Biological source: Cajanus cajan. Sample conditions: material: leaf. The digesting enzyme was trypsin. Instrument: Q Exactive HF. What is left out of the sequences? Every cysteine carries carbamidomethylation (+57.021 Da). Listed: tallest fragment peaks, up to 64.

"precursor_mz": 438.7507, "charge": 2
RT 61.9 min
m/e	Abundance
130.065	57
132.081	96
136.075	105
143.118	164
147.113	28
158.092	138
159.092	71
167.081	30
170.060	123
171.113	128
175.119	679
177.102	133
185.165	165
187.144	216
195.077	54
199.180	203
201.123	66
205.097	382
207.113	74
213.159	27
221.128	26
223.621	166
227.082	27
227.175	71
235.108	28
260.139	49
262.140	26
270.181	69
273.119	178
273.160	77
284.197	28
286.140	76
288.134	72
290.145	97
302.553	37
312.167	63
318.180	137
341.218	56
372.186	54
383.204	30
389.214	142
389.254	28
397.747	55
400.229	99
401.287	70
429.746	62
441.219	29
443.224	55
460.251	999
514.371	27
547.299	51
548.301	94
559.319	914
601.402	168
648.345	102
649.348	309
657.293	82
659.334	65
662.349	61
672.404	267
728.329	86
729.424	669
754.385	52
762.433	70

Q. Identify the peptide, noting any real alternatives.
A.
  FGLVAVDR [0.99]

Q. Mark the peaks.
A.
143.118,internal GL-CO
158.092,y1-NH3+
171.113,internal GL
175.119,y1+
177.102,a2+
185.165,internal LV-CO
205.097,b2+
213.159,internal LV
270.181,internal GLV
273.119,y2-NH3+
284.197,internal LVA
286.140,internal AVD
290.145,y2+
318.180,b3+
341.218,internal GLVA
372.186,y3-NH3+
389.214,y3+
429.746,precursor-H2O++
443.224,y4-NH3+
460.251,y4+
559.319,y5+
672.404,y6+
729.424,y7+

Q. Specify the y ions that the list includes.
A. y1, y2, y3, y4, y5, y6 and y7.

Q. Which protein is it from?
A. Beta-galactosidase (KK1_025554, A0A151SCR0), residues 503 to 510.

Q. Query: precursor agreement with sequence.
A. The error is +0.4 ppm, given a calculated m/z of 438.7505.

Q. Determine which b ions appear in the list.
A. b2 and b3.